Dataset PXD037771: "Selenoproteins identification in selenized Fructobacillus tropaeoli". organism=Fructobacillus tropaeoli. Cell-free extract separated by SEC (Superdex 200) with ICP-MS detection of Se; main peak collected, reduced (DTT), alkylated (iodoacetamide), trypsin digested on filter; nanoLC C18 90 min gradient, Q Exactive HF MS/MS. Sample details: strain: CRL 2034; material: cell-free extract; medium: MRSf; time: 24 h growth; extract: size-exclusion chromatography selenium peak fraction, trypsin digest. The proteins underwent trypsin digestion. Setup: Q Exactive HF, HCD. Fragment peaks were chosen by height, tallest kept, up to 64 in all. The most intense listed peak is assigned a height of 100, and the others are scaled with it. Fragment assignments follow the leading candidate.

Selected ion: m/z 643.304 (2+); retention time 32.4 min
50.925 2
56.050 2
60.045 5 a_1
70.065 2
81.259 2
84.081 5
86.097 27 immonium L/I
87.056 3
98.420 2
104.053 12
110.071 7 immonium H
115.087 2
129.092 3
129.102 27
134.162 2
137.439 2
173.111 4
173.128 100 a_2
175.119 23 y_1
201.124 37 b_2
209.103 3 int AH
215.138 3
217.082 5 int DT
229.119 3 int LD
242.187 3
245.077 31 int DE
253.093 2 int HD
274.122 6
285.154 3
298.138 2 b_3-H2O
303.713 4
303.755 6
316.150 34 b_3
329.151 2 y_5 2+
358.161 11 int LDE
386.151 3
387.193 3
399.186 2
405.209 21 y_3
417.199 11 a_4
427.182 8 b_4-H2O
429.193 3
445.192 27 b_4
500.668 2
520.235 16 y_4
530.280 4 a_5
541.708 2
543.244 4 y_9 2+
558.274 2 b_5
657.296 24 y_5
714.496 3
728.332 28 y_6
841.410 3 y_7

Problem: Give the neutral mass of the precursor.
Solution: A neutral mass of 1284.593 Da follows from (m/z − 1.00728) × 2.

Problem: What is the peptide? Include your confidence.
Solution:
1) SLDEIAHDTER | confident

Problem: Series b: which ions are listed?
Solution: b2, b3, b4 and b5.

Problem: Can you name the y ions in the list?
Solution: y1, y3, y4, y5, y6, y7 and y9.

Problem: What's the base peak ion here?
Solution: The signal at m/z 173.128 is annotated a_2: the first 2 residues (SL), charge 1+, minus CO.

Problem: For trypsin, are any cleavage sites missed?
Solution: Zero.